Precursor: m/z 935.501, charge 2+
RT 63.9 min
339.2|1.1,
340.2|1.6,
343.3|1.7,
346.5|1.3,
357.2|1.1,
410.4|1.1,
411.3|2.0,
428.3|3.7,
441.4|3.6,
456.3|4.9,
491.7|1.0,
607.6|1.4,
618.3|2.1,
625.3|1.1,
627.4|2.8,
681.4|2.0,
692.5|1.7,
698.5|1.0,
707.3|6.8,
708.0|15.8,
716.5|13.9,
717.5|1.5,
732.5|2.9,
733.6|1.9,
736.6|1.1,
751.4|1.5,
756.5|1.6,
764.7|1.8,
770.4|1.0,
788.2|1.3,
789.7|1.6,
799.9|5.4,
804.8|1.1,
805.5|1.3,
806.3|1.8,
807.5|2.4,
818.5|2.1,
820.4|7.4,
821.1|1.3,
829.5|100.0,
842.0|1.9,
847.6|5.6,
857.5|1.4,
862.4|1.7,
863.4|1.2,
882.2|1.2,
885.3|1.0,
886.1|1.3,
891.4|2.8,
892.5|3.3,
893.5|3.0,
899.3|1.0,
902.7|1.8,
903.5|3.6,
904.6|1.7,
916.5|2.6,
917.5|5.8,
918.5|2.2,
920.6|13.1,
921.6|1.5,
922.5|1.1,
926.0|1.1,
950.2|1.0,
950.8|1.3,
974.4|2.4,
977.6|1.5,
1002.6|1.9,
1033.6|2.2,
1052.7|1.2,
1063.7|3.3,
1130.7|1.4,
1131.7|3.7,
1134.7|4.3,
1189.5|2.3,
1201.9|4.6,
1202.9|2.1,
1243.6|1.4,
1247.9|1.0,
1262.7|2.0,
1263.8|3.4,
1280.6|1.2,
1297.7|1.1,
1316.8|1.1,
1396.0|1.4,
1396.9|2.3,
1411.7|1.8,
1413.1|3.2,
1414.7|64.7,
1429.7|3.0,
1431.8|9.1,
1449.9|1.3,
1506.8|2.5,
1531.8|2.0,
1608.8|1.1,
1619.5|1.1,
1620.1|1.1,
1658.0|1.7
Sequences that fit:
- HLIGADSLIGPDTQIGEK(+6.02) (60%)
- other (40%)
Precursor neutral mass: 1868.987 Da
Marked peaks:
ion	m/z
y14-H2O++	716.5
b8	807.5
b9	920.6
b9 iso1	921.6
y10	1063.7
b12	1189.5
a13	1262.7
y12	1263.8
y14-H2O	1431.8
y15	1506.8
b15	1531.8

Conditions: The biological material was derived from Mus musculus. Peptides were produced with trypsin as the protease. The spectra were recorded on LTQ Orbitrap. Fragments were measured at unit resolution, so match them within 0.5 m/z.